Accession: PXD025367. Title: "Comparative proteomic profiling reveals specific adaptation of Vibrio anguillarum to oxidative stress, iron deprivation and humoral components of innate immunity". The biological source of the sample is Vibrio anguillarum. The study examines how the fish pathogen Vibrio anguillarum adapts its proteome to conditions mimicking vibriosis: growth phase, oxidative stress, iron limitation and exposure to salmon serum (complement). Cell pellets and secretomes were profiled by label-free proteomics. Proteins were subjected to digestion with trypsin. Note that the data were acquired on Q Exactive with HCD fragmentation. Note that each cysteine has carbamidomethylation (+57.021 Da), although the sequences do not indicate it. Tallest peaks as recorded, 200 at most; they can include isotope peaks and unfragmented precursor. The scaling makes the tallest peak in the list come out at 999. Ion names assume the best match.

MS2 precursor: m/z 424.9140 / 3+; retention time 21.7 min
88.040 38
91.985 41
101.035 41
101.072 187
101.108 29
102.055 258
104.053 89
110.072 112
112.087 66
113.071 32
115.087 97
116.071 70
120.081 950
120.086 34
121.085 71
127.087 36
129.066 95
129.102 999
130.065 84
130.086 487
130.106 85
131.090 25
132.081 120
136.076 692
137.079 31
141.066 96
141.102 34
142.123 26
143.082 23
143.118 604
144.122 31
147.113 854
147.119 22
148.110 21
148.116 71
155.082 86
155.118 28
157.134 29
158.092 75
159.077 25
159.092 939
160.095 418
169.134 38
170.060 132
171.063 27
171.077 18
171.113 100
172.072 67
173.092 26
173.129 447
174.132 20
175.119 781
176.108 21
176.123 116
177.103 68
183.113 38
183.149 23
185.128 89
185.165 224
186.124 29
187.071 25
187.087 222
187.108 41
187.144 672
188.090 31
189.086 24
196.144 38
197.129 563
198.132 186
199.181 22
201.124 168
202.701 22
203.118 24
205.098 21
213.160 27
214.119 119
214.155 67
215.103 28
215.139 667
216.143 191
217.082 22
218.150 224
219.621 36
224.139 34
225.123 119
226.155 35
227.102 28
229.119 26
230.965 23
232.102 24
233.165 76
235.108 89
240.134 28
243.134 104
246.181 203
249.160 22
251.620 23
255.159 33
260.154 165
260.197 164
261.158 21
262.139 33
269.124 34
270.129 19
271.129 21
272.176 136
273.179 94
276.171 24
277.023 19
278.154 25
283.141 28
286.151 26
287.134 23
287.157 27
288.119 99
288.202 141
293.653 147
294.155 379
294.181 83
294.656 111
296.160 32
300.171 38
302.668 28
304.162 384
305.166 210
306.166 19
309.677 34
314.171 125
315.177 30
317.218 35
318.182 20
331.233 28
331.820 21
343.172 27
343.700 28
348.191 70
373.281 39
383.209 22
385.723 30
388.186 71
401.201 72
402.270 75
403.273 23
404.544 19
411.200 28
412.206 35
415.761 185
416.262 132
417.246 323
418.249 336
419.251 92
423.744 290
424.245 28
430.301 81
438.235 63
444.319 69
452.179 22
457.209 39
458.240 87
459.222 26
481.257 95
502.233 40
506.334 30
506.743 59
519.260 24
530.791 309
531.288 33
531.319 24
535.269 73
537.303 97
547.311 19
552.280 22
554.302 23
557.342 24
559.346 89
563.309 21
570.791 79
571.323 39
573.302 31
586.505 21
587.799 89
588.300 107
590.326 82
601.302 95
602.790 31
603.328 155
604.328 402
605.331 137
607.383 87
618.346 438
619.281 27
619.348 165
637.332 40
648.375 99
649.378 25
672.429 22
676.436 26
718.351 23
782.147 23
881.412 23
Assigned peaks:
y_1 +K	147.113
y_2 +V	246.181
y_3 +A	317.218
y_4 +L	430.301
y_5 +E	559.346
y_6 +I	672.429
b_2 +KP	226.155
b_4 +EM[Oxidation]	502.233
b_4^2	251.620
b_5 +V	601.302
y_1-H2O	129.102
y_1-NH3	130.086
b_4-CH4SO	438.235
b_5-CH4SO	537.303
a_1	101.108
E immonium	102.055
M immonium	104.053
y_1-H2O isotope	130.106
y_1-NH3 isotope	131.090
y_1 isotope	148.116
Putative peptide: KPEM[Oxidation]VIELAVK 90%
Calculated mass: 1271.7159 Da
Mass error: +3.3 ppm
Bond coverage: 8 of 10
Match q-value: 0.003
Order not shown by the fragments: K1-P2, E3-M4